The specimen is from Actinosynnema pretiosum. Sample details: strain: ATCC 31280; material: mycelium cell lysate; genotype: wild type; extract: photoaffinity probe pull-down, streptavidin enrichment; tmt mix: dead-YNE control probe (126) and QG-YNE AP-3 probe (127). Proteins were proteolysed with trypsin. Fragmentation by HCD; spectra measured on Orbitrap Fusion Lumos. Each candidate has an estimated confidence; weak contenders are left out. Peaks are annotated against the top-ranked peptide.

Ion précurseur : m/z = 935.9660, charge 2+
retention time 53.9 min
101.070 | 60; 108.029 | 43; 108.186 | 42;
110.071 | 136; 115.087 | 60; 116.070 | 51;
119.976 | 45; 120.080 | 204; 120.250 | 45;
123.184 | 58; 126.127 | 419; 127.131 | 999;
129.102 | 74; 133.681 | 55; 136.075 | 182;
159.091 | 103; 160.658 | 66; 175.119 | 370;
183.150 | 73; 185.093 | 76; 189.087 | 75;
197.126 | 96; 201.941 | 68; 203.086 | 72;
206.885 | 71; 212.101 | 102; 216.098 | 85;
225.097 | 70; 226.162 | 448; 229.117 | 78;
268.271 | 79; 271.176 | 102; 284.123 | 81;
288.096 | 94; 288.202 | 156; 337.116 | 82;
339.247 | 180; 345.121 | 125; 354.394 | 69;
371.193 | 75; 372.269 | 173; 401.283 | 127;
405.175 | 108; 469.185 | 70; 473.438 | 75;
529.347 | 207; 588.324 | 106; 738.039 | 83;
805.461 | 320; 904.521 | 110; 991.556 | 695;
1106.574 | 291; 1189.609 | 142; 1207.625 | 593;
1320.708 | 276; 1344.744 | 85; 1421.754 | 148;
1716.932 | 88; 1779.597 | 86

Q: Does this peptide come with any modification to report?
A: Yes, list oxidation on M5.

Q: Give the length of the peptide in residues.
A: The peptide has 17 residues.

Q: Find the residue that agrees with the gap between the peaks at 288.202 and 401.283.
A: The residue matching the gap of 113.081 is leucine or isoleucine (L/I), residue mass 113.084.

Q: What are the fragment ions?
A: 175.119 (y1 +R), 288.202 (y2 +L), 401.283 (y3 +L), 529.347 (y4 +Q), 805.461 (y6 +FE), 904.521 (y7 +V), 991.556 (y8 +S), 1106.574 (y9 +D), 1207.625 (y10 +T), 1320.708 (y11 +L), 1421.754 (y12 +T), 189.087 (b2 +ST), 271.176 (y2-NH3), 1189.609 (y10-H2O), 216.098 (internal TGG), 371.193 (internal EQL), 405.175 (internal FEQ), 101.070 (imm Q), 120.080 (imm F)

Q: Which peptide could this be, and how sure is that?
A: STGGM[Oxidation]TLTDSVFEQLLR
Est. probability: 99%

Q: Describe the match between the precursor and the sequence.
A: From the calculated m/z, 935.9644, an error of +1.7 ppm follows.